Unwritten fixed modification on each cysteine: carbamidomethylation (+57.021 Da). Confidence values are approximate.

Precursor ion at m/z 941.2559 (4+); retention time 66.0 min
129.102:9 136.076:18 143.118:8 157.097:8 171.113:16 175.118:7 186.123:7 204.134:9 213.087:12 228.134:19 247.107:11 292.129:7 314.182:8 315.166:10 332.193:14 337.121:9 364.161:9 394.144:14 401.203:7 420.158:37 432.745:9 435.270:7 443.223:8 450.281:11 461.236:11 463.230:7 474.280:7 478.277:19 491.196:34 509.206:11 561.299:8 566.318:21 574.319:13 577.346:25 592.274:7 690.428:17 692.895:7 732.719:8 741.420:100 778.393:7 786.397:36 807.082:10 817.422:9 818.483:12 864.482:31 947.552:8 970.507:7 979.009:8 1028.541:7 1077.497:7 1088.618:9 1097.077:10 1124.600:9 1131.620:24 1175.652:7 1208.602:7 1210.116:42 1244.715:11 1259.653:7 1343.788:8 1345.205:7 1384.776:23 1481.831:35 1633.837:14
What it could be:
- [Carbamyl]-LALHVLQQQGLVPEHVESRPLYSPLQPDIEQGK (very high)
Modifications: carbamylation on the N-terminus
Molecular formula: C168H269N47O51
Calculated mass: 3760.9901 Da
Protein: Dysferlin (DYSF, O75923)
Protein positions: 1750-1782
Organism: Homo sapiens
Marked peaks:
129.102,a1
136.076,imm Y
143.118,internal GL-CO
157.097,b1
171.113,internal GL
186.123,y2-H2O
204.134,y2
213.087,internal PD
228.134,b2
314.182,y3-H2O
315.166,y3-NH3
332.193,y3
364.161,internal PEH
443.223,y4-H2O
450.281,a4
461.236,y4
463.230,internal VPEH
478.277,b4
566.318,b10++
574.319,y5
577.346,b5
592.274,internal PEHVE
690.428,b6
786.397,y7
807.082,y21+++
818.483,b7
979.009,y17++
1028.541,y18++
1097.077,y19++
1124.600,y10
1131.620,b10
1210.116,y21++
1244.715,b11
1259.653,y22++
1343.788,b12

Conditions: Species: Homo sapiens. Experimental condition: clinical group: histologically normal; time: adult; material: monocytes; extract: basic reversed-phase peptide fractionation; method: basic reversed-phase fractionation, LTQ Orbitrap Elite; fraction: 04. Digestion: trypsin. Fragmentation was carried out by HCD.